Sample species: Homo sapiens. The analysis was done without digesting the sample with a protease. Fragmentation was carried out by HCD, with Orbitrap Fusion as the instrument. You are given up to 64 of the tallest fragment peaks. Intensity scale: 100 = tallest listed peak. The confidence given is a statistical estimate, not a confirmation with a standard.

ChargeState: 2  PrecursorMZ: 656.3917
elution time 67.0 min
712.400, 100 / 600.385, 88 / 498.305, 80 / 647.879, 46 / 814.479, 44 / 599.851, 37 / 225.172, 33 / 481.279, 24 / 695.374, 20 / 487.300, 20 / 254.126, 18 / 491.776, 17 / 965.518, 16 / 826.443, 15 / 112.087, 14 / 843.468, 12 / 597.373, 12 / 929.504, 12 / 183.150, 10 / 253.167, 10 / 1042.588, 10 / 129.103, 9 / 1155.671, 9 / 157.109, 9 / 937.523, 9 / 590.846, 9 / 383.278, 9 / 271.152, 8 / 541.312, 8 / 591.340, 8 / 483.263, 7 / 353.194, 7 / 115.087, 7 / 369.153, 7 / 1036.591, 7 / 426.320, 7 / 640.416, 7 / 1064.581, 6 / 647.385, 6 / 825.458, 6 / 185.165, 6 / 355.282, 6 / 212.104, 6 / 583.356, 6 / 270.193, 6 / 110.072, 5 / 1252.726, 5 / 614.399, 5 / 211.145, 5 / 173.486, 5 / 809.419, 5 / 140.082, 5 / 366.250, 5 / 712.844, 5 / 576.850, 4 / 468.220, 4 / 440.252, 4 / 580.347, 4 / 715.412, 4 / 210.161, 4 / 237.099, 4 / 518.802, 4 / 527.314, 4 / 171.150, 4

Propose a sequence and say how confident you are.
- RLLDVDNRVVL | confident

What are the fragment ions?
112.087 [imm. R-NH3], 253.167 [b2-NH3], 270.193 [b2], 271.152 [internal NR], 355.282 [a3], 366.250 [b3-NH3], 383.278 [b3], 481.279 [b4-NH3], 483.263 [b8-NH3++], 491.776 [b8++], 498.305 [b4], 541.312 [b9++], 580.347 [b5-NH3], 583.356 [y5-NH3], 590.846 [b10++], 597.373 [b5], 600.385 [y5], 647.385 [prec-H2O++], 647.879 [prec-NH3++], 695.374 [b6-NH3], 712.400 [b6], 715.412 [y6], 809.419 [b7-NH3], 814.479 [y7], 826.443 [b7], 929.504 [y8], 965.518 [b8-NH3], 1042.588 [y9], 1064.581 [b9-NH3], 1155.671 [y10]

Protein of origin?
Cytochrome c oxidase subunit 2 (MT-CO2, P00403), residues 134 to 144.

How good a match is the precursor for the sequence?
The calculated m/z is 656.3908, so the error is +1.4 ppm.

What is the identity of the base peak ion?
Assignment for m/z 712.400: b6, i.e. the first 6 residues (RLLDVD), charge 1+.

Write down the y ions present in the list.
y5, y6, y7, y8, y9 and y10.